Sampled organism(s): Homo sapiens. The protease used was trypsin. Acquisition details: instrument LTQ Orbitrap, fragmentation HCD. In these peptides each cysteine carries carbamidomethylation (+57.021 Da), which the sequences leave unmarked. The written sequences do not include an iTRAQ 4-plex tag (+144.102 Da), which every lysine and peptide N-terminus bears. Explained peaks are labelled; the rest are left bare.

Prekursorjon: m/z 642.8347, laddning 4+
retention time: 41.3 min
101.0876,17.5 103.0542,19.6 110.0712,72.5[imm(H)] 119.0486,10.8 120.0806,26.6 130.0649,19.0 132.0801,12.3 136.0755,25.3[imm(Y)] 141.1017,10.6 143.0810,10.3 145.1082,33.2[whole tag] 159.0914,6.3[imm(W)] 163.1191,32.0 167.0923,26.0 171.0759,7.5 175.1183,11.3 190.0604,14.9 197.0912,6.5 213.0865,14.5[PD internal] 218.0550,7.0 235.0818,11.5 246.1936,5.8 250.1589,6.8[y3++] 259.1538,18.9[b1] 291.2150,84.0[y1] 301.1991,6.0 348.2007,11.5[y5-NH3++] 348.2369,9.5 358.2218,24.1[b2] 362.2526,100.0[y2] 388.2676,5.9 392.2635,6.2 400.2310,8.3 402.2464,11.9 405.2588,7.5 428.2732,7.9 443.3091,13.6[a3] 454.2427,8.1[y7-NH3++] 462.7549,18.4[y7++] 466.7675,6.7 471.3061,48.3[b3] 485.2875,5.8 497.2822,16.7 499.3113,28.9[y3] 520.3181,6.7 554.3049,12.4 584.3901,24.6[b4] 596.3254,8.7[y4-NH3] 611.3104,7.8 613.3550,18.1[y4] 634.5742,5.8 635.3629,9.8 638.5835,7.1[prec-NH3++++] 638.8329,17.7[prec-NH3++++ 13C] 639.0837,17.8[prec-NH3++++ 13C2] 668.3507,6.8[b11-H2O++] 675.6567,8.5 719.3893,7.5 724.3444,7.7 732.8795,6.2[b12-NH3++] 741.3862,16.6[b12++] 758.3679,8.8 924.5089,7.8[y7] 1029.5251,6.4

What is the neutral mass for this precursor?
Evaluating 4 × (m/z − 1.00728) gives 2567.310 Da.

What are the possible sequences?
- NVIIWGNHSSTQYPDVNHAK: 99%

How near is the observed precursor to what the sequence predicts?
m/z calculated: 642.8354. Resulting error: -1.1 ppm.

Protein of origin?
Malate dehydrogenase, cytoplasmic (MDH1, P40925), residues 180 to 199.